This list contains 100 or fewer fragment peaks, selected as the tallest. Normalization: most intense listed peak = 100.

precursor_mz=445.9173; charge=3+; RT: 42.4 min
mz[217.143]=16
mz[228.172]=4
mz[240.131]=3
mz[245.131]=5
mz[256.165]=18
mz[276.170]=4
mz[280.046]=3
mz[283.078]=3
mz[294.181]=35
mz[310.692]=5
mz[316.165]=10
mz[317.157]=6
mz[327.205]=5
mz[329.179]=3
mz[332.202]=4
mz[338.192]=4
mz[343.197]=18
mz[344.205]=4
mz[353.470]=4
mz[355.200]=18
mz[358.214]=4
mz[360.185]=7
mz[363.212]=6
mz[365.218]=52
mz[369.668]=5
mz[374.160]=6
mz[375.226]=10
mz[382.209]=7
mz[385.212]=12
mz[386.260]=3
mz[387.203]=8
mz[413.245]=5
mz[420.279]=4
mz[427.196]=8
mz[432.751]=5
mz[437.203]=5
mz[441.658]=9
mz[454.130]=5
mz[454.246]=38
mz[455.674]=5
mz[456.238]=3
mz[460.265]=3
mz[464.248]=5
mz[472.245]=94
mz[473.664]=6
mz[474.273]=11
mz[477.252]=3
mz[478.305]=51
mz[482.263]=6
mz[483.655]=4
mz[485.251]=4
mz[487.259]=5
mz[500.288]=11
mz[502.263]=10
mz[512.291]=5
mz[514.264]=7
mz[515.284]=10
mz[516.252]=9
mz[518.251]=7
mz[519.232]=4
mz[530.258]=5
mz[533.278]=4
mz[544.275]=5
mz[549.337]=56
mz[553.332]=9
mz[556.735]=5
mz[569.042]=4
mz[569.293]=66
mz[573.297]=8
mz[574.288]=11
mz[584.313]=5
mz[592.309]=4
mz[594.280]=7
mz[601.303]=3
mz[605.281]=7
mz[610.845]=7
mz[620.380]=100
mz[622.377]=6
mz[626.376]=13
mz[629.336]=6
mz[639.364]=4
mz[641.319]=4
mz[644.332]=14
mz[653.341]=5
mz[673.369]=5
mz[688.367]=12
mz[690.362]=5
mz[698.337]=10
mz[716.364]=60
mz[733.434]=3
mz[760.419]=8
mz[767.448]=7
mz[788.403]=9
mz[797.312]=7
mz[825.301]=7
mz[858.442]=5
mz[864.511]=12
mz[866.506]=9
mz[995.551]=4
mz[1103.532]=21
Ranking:
  DVKEPFAALAFK, 99%
Modified residues: none; Theoretical neutral mass: 1334.7234 Da; Share of listed intensity explained: 58%; Cleavages seen: 9 of 11; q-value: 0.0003; From protein: Elongation factor G (fusA, A0A1M5L9A9); Protein positions: 323-334; Species: Flavobacterium johnsoniae; Order not fixed by the main ion series: V2-K3, F11-K12
Peaks accounted for:
mz,ion
294.181,y2
365.218,y3
478.305,y4
549.337,y5
620.380,y6
310.692,y6++
767.448,y7
864.511,y8
432.751,y8++
610.845,y11++
343.197,b3
472.245,b4
569.293,b5
716.364,b6
858.442,b8
276.170,y2-H2O
698.337,b6-H2O
477.252,b9-H2O++
688.367,a6
228.172,int. VK
256.165,int. AAL
316.165,int. PFA
327.205,int. AALA
355.200,int. KEP
387.203,int. PFAA
500.288,int. PFAAL
502.263,int. KEPF

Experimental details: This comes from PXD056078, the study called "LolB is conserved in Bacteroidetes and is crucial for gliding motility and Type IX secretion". Species of origin: Flavobacterium johnsoniae. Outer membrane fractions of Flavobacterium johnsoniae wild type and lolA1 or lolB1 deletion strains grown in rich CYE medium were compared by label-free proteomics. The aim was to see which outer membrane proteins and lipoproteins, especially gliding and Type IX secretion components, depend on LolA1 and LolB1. Digestion of the proteins employed trypsin. Acquisition instrument: timsTOF Pro.